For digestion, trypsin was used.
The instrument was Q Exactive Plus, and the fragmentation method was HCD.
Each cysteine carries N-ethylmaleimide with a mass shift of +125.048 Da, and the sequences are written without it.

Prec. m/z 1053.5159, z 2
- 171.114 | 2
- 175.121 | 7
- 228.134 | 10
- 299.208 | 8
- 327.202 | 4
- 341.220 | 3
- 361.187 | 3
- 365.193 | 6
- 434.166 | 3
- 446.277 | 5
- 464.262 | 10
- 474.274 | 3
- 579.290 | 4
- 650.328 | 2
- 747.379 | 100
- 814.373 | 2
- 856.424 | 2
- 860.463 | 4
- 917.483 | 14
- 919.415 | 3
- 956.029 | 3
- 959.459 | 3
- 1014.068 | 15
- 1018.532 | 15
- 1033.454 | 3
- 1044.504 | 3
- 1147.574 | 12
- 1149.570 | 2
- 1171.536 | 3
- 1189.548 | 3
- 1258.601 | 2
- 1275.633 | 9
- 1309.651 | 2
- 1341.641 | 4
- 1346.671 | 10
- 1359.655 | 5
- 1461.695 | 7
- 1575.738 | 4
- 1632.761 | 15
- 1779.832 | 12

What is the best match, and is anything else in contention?
GIGVFGNDAQETGIPADVW[Trp->Kynurenin]R
Chance of being right: 0.90
Competing matches: -

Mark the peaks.
b2 at 171.114, y1 at 175.121, b3 at 228.134, a4 at 299.208, b4 at 327.202, internal GVFG at 361.187, y2 at 365.193, internal FGND at 434.166, a5 at 446.277, y3 at 464.262, b5 at 474.274, y4 at 579.290, y5 at 650.328, y6 at 747.379, b9-17 at 814.373, y7 at 860.463, y8 at 917.483, b10 at 959.459, y9 at 1018.532, p-18^2 at 1044.504, y10 at 1147.574, b12-18 at 1171.536, b12 at 1189.548, y11-17 at 1258.601, y11 at 1275.633, b14-18 at 1341.641, y12 at 1346.671, b14 at 1359.655, y13 at 1461.695, y14 at 1575.738, y15 at 1632.761, y16 at 1779.832

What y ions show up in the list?
y1, y2, y3, y4, y5, y6, y7, y8, y9, y10, y11, y12, y13, y14, y15 and y16.

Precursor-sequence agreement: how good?
Referenced to the computed m/z of 1053.5162, the error is -0.3 ppm.